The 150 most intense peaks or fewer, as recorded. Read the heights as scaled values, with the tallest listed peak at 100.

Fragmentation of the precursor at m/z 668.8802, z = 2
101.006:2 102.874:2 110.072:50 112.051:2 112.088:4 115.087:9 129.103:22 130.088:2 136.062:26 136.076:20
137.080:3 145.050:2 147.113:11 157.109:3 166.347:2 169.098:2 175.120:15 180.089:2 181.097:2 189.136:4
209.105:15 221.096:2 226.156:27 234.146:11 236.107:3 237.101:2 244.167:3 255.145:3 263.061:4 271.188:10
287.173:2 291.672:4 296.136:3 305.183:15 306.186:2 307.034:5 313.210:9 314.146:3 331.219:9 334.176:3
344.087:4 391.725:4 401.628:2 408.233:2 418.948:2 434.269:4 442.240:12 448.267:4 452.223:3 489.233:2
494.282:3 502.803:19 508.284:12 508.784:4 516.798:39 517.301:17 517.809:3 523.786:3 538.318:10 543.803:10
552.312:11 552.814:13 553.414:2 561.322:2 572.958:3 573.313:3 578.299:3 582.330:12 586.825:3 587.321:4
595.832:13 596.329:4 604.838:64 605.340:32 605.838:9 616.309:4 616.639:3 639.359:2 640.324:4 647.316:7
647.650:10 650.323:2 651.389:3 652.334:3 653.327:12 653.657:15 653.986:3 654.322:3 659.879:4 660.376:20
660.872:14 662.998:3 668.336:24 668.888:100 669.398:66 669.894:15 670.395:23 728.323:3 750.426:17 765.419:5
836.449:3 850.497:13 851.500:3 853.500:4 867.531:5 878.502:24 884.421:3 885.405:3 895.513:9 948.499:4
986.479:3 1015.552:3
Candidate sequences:
* RRPVSWIHASK (confidence 0.98)
Molecular formula: C60H97N21O14
Error: -4.9 ppm
Bond coverage: 6 of 10
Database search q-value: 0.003
Measured neutral mass: 1335.746 Da
Order not fixed by the main ion series: P3-W6
Peak assignments:
668.888,precursor 2+
110.072,Imm-H
516.798,b8 2+
878.502,b7-NH3
129.103,y1-H2O
660.376,precursor-NH3 2+
517.301,b8 2+ 13C
305.183,y3
660.872,precursor-NH3 2+ 13C
595.832,b10 2+
552.814,b9 2+ 13C
508.284,b8-NH3 2+
442.240,y4
147.113,y1
234.146,y2
552.312,b9 2+
543.803,b9-NH3 2+
313.210,b2
765.419,b6-NH3
659.879,precursor-H2O 2+
391.725,b6 2+
508.784,b8-NH3 2+ 13C
587.321,b10-NH3 2+
112.088,Imm-R-NH3
448.267,b7 2+
596.329,b10 2+ 13C
296.136,int(HAS)
586.825,b10-H2O 2+
1015.552,b8-NH3
130.088,y1-NH3
287.173,y3-H2O
306.186,y3 13C

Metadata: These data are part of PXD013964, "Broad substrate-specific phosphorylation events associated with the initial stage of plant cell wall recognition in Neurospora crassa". The sample originates from Neurospora crassa. Sample details: strain: FGSC 2489; genotype: wild type; medium: Vogel's salts, pre-grown on 2% sucrose; treatment: cellobiose; dose: 0.5%; time: 2 minute. Digestion of the proteins employed trypsin. The measurements were made on Q Exactive.